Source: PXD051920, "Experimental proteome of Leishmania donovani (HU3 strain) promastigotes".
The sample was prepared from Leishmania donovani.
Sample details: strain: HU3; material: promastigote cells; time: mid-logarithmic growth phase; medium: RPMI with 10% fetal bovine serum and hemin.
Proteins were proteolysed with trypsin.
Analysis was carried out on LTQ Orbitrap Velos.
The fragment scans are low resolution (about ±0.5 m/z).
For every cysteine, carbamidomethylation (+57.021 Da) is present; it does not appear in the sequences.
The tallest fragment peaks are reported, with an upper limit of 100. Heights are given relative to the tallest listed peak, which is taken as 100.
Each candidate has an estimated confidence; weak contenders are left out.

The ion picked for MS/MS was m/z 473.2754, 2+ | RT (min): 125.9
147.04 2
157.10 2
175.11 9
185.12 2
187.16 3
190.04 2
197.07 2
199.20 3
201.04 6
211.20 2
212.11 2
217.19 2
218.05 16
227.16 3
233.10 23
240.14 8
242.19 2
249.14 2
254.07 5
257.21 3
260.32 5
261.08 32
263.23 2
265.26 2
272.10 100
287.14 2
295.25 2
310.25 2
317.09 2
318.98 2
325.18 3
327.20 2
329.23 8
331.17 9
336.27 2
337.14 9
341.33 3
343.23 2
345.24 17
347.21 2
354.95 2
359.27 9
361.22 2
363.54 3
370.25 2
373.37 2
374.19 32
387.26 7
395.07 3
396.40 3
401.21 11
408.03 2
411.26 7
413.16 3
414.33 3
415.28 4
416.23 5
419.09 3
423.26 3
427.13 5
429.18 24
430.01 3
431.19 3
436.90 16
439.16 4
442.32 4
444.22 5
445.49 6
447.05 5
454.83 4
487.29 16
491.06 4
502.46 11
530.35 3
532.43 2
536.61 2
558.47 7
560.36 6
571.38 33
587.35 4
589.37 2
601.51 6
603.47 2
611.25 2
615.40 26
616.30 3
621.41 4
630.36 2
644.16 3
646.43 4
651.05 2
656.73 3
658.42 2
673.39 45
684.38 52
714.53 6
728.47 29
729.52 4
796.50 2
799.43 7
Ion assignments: 147.04 y1 +K | 260.32 y2 +L | 359.27 y3 +V | 502.46 y4 +E[+14.0157] | 615.40 y5 +L | 728.47 y6 +L | 218.05 b2 +GC | 331.17 b3 +L | 444.22 b4 +L | 587.35 b5 +E[+14.0157] | 799.43 b7 +VL | 242.19 y2-H2O | 616.30 y5 13C | 729.52 y6 13C
Ranking:
* GCLLE[+14.0157]VLK, probability 0.40